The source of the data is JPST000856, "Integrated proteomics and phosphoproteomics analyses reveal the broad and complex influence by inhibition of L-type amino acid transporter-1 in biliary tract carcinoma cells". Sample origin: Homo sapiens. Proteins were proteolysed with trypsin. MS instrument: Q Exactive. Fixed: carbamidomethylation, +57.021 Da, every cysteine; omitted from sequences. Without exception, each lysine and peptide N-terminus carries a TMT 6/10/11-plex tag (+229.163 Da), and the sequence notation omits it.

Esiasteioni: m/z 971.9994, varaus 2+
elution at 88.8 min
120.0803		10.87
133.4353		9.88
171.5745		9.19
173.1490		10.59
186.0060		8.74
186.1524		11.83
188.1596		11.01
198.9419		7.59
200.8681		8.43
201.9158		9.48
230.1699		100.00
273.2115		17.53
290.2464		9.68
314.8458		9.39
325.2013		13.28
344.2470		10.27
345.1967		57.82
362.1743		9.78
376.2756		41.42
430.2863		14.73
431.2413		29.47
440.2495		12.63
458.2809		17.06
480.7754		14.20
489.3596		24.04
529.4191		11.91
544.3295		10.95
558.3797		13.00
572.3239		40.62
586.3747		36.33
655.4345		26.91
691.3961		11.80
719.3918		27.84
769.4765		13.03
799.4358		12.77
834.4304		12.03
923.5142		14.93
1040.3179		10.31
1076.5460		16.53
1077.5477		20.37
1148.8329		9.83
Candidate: DLNFLEDNPS[Phospho]LK
How sure: 99%
Chemical formula: C78[13C]8H138N17[15N]2O29P
Theoretical neutral mass: 1941.9855 Da
Mass error: -0.6 ppm
Matched intensity: 58%
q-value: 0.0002
Source protein: Serine/threonine-protein kinase SIK2 (SIK2, Q9H0K1)
Measured neutral mass: 1941.984 Da
Order taken from the database: L5-D7, N8-S10
Marked peaks:
120.0803 → Imm-F
230.1699 → cleaved tag
345.1967 → b1
376.2756 → y1
430.2863 → a2
458.2809 → b2
489.3596 → y2
544.3295 → a3
558.3797 → y3-H3PO4
572.3239 → b3
655.4345 → y4-H3PO4
691.3961 → a4
719.3918 → b4
769.4765 → y5-H3PO4
1076.5460 → b7
1077.5477 → b7+i